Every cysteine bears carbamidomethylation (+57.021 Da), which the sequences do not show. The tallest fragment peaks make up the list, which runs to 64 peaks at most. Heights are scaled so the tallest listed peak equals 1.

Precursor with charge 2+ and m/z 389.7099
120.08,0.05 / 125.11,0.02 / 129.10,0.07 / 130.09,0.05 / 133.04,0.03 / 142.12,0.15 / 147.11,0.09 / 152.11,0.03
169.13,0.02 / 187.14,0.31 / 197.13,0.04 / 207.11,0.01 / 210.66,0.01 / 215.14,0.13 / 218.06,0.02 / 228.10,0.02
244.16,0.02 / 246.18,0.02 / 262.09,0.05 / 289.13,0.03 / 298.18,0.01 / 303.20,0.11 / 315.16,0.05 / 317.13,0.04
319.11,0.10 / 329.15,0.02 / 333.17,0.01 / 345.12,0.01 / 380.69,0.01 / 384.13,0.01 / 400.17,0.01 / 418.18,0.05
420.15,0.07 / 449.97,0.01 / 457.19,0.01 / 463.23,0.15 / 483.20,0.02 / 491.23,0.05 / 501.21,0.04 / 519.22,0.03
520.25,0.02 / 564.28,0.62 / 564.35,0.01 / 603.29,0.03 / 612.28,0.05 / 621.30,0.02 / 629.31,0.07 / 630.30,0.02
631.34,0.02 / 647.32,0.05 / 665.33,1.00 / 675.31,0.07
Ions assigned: 147.11 is y1 +K, 246.18 is y2 +V, 303.20 is y3 +G, 463.23 is y4 +C, 564.28 is y5 +T, 665.33 is y6 +T, 333.17 is y6²⁺, 215.14 is b2 +IT, 129.10 is y1-H2O, 130.09 is y1-NH3, 647.32 is y6-H2O, 197.13 is b2-H2O, 298.18 is b3-H2O, 187.14 is a2, 218.06 is int CG, 262.09 is int TC, 317.13 is int CGV, 319.11 is int TCG, 418.18 is int TCGV, 420.15 is int TTCG, 133.04 is imm C(cam)
Potential peptides:
1. ITTCGVK | 99%
Modified residues: only the fixed ones | Intensity explained: 76% | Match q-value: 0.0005 | Neutral mass: 777.405 Da

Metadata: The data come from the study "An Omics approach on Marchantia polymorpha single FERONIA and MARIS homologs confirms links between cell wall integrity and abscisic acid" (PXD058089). The material is from Marchantia polymorpha. Cleaved with trypsin. Fragmentation by HCD; spectra measured on Q Exactive Plus.